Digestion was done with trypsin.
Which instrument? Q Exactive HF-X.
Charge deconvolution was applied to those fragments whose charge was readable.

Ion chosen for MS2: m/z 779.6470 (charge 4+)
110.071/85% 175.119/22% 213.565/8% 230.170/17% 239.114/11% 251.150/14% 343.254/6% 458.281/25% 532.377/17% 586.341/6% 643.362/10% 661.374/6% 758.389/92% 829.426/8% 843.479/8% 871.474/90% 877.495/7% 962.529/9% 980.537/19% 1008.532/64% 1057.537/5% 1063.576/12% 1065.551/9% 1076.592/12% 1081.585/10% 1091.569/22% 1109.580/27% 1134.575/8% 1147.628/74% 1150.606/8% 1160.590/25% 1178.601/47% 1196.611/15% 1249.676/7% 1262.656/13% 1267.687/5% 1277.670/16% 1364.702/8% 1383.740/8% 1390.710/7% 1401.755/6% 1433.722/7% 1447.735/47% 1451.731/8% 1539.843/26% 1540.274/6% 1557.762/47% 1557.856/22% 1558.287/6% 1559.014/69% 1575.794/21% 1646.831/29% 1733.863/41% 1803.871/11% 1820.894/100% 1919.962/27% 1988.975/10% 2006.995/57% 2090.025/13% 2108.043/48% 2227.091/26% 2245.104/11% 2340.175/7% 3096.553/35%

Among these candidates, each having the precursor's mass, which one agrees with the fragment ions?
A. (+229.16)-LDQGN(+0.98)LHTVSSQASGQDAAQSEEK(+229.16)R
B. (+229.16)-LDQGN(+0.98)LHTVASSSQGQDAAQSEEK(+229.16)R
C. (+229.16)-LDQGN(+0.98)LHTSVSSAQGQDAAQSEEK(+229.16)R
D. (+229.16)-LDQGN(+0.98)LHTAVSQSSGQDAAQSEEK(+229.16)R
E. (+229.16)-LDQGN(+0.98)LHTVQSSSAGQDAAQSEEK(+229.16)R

Option C. The number of matched b and y ions is 21 for A, 20 for B, 25 for C, 19 for D and 19 for E.

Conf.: 0.99
Annotation: 110.071: imm(H) | 175.119: y1 | 230.170: intact tag | 239.114: int HT | 251.150: int LH | 343.254: b1 | 458.281: b2 | 532.377: y2 | 586.341: b3 | 643.362: b4 | 758.389: b5 | 843.479: a6 | 871.474: b6 | 877.495: y5 | 980.537: a7 | 1008.532: b7 | 1076.592: y7 | 1081.585: a8 | 1091.569: b8-H2O | 1109.580: b8 | 1147.628: y8 | 1178.601: b9-H2O | 1196.611: b9 | 1262.656: y9 | 1277.670: b10-H2O | 1364.702: b11-H2O | 1390.710: y10 | 1447.735: y11 | 1451.731: b12-H2O | 1558.287: parent(2+) | 1575.794: y12 | 1646.831: y13 | 1733.863: y14 | 1803.871: y15-NH3 | 1820.894: y15 | 1919.962: y16 | 1988.975: y17-H2O | 2006.995: y17 | 2090.025: y18-H2O | 2108.043: y18 | 2227.091: y19-H2O | 2245.104: y19 | 2340.175: y20-H2O